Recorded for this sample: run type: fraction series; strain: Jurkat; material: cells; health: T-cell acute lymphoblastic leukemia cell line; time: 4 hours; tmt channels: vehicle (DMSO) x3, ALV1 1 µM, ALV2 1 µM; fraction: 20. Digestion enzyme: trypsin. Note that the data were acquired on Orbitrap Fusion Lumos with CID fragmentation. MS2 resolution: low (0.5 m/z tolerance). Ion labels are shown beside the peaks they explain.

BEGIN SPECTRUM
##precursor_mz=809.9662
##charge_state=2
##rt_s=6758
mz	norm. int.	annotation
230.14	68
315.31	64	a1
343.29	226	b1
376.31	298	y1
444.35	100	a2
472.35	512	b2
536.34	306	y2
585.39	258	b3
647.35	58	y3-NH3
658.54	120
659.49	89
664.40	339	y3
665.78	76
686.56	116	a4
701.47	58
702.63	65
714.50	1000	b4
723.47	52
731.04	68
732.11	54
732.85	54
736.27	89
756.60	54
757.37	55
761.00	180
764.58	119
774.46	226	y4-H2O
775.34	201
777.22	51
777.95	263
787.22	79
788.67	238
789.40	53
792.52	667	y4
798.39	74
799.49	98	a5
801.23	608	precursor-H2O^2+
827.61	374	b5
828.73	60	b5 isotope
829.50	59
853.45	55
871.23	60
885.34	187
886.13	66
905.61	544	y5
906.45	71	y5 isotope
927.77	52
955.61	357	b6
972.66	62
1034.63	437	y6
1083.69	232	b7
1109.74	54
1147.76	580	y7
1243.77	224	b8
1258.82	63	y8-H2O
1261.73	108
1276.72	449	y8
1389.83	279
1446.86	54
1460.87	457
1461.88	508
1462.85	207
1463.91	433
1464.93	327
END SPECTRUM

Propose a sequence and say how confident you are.
[+229.1629]-LELEIQQC[+57.0215]K[+229.1629], probability 0.99

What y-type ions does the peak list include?
y1, y2, y3, y4, y5, y6, y7 and y8.

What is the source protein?
Afadin- and alpha-actinin-binding protein (SSX2IP, Q9Y2D8), residues 386 to 394.